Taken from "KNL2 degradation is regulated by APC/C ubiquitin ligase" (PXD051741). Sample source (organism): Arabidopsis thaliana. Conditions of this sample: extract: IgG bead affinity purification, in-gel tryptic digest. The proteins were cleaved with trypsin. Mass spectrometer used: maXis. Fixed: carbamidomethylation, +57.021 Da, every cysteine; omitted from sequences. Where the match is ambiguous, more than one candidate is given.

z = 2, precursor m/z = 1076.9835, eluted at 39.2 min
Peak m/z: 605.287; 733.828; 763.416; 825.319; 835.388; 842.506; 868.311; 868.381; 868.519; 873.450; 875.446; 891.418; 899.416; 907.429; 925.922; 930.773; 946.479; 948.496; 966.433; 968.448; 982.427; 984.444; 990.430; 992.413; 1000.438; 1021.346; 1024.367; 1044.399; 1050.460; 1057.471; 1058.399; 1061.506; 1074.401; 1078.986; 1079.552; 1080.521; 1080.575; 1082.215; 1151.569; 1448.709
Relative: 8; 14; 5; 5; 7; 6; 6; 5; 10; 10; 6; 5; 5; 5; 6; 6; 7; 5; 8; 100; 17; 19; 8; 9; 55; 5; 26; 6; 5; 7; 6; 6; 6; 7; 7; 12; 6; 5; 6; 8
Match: ESSTGDGAWSTQLVESQNEK, probability 60%; alternatively other, probability 40%
Neutral mass: 2151.952 Da
Assigned peaks: 605.29 -> y5 | 946.48 -> y8 | 1448.71 -> y12